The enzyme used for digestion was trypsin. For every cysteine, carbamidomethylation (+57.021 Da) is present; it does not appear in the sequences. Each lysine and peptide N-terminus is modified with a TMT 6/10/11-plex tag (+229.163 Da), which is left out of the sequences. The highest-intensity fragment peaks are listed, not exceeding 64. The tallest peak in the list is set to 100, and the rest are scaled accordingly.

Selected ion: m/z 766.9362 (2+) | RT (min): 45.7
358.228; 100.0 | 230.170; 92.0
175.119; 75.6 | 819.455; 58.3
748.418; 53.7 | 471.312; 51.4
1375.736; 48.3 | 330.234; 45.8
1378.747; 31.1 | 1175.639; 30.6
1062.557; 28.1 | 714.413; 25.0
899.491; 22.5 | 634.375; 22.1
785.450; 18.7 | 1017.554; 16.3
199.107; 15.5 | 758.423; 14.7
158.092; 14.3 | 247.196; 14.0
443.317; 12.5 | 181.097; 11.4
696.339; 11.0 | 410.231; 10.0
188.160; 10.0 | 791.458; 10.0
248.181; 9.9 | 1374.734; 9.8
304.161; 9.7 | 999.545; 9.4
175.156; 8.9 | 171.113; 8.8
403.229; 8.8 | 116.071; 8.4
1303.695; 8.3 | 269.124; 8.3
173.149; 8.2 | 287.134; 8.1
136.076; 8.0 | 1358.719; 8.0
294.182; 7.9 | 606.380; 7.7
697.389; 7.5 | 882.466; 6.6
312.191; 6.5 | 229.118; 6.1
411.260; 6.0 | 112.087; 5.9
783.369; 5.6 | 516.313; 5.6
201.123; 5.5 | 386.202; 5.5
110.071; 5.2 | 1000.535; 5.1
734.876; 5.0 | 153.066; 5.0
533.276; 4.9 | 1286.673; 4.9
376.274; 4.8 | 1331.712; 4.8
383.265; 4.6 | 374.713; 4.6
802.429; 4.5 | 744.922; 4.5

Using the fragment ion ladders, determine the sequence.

The precursor at m/z 766.9362 with charge 2+ has a neutral mass of 1531.858 Da.

Beginning at water plus a proton (19.018), read the y ions from the C-terminus:
y1 175.119: +156.101 = R
y2 304.161: +129.042 = E
y3 403.229: +99.068 = V
y4 516.313: +113.084 = L/I
y6 714.413: +198.100 = maybe P + T; order not shown
y7 785.450: +71.037 = A
y8 899.491: +114.041 = N
y9 1062.557: +163.066 = Y
y10 1175.639: +113.082 = L/I
Last y ion to whole peptide (MH+): 357.23 = Q with the terminal +229.16

Series: b; read from: N-terminus; start: a proton (1.007):
b1 358.228: +357.221 = Q with the terminal +229.16
b2 471.312: +113.084 = L/I
b3 634.375: +163.063 = Y
b4 748.418: +114.043 = N
b5 819.455: +71.037 = A
b7 1017.554: +198.099 = maybe P + T; order not shown

That gives QLYNA[198.099]LVER; these steps do not settle the rest. Read L as L or I.

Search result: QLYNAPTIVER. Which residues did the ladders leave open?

PT weighs 198.100, for the gap of 198.099.
Peptide mass: 1531.856 Da (calculated).

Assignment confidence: high
Assigned peaks: imm(R-NH3) (112.087), imm(Y) (136.076), y1-NH3 (158.092), internal PT-CO (171.113), y1 (175.119), internal PT-H2O (181.097), internal PT (199.107), internal VE-CO (201.123), internal VE (229.118), tag ion (230.170), y2-NH3 (287.134), internal PTI-H2O (294.182), y2 (304.161), internal PTI (312.191), a1 (330.234), b1 (358.228), y3-NH3 (386.202), y3 (403.229), internal PTIV (411.260), a2 (443.317), b2 (471.312), y4 (516.313), a3 (606.380), b3 (634.375), y6-NH3 (697.389), y6 (714.413), b4 (748.418), prec-NH3++ (758.423), y7 (785.450), a5 (791.458), b5-NH3 (802.429), b5 (819.455), y8-NH3 (882.466), y8 (899.491), b7-H2O (999.545), b7-NH3 (1000.535), b7 (1017.554), y9 (1062.557), y10 (1175.639)